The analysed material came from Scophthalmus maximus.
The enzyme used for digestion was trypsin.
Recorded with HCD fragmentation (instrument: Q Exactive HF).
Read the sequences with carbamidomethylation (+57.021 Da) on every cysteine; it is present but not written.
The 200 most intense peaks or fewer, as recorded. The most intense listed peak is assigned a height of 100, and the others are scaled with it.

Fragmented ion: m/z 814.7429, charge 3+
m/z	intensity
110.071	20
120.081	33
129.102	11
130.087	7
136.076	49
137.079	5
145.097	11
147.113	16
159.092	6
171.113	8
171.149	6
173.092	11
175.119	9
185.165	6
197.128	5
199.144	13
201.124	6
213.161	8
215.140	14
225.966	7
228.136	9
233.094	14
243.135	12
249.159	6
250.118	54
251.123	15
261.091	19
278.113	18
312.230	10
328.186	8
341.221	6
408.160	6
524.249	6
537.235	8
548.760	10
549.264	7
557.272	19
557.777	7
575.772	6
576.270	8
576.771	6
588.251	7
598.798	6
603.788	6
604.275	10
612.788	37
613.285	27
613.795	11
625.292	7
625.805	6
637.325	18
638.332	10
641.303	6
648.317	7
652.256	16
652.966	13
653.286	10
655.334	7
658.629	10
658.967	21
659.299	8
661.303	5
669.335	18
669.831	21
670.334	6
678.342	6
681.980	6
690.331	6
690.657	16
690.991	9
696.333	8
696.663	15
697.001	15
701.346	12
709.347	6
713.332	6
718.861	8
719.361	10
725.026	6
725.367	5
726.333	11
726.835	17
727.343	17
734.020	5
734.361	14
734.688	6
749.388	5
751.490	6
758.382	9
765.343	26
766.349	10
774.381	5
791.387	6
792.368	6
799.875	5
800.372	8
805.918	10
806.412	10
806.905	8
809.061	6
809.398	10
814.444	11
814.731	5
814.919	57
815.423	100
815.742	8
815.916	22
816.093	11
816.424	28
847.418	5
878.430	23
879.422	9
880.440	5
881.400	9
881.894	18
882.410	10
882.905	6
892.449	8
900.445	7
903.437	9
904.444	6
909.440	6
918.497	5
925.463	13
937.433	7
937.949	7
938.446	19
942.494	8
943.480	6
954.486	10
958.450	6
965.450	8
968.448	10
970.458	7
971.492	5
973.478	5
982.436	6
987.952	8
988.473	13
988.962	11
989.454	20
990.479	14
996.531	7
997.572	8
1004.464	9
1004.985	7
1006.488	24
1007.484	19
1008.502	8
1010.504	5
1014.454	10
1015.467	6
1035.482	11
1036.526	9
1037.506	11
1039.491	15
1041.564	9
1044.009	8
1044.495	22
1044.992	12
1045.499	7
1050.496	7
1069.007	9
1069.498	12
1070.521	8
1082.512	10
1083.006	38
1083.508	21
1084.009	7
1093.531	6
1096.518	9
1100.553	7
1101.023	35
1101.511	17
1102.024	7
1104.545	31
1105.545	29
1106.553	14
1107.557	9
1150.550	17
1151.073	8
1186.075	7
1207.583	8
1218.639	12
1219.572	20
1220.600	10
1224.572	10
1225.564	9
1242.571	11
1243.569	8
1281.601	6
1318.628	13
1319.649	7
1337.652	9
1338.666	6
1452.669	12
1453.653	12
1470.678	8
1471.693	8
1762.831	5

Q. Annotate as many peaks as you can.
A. 147.11 [y1 +K] | 537.24 [y4 +NEM[Oxidation]] | 652.26 [y5 +D] | 765.34 [y6 +L] | 878.43 [y7 +I] | 1006.49 [y8 +Q] | 1218.64 [y10 +LV] | 903.44 [y15^2+] | 1100.55 [y19^2+] | 243.14 [b2 +LE] | 524.25 [b5 +SGH] | 637.33 [b6 +L] | 968.45 [b9 +PSM[Oxidation]] | 1096.52 [b10 +Q] | 548.76 [b10^2+] | 1224.57 [b11 +Q] | 612.79 [b11^2+] | 1337.65 [b12 +L] | 669.34 [b12^2+] | 718.86 [b13^2+ +V] | 1010.50 [b18^2+] | 129.10 [y1-18] | 130.09 [y1-17] | 701.35 [y6-64] | 942.49 [y8-64] | 988.47 [y8-18] | 989.45 [y8-17] | 1041.56 [y9-64] | 603.79 [b11-18^2+] | 604.28 [b11-17^2+] | 1319.65 [b12-18] | 774.38 [b14-17^2+] | 215.14 [a2] | 809.06 [prec-17^3+] | 341.22 [int. QLV] | 110.07 [imm. H] | 549.26 [b10^2+ iso1] | 613.29 [b11^2+ iso1] | 638.33 [b6 iso1] | 669.83 [b12^2+ iso1] | 670.33 [b12^2+ iso2] | 719.36 [b13^2+ iso1] | 766.35 [y6 iso1] | 809.40 [prec-17^3+ iso1] | 1007.48 [y8 iso1] | 1338.67 [b12 iso1]

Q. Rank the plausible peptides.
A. LESGHLPSM[Oxidation]QQLVQILDNEM[Oxidation]K
Certainty: 99%
Could also be: none found